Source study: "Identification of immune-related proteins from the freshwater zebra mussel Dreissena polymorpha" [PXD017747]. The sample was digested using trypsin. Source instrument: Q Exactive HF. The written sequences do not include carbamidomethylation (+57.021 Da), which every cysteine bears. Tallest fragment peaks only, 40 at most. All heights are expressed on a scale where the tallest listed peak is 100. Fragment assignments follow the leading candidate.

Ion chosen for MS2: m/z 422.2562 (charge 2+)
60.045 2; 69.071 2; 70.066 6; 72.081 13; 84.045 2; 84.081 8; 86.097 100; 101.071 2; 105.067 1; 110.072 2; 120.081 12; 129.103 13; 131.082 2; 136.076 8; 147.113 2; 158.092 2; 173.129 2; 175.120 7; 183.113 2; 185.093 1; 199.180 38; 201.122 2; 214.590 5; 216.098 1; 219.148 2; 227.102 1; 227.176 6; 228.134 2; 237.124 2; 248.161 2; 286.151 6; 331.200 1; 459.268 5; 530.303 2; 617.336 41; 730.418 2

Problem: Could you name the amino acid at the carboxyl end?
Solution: Arginine, i.e. R.

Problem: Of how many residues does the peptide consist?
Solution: Its length is 8 residues.

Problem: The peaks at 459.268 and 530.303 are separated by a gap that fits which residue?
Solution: Spacing 71.035 -> alanine (A), residue mass 71.037.

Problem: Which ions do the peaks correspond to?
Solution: y1 +R 175.120, y4 +GVQ 459.268, y5 +A 530.303, y6 +S 617.336, y7 +I 730.418, b2 +II 227.176, y1-NH3 158.092, y2-NH3 286.151, a2 199.180, int IS-CO 173.129, int IS-H2O 183.113, int IS 201.122, int SAG 216.098, int VQ 228.134, immonium S 60.045, immonium V 72.081, immonium Q-NH3 84.045, immonium L/I 86.097, immonium Q 101.071

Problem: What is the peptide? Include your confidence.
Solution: {"IISAGVQR": "98%"}

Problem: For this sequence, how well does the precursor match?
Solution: +0.5 ppm, based on a calculated m/z of 422.2560.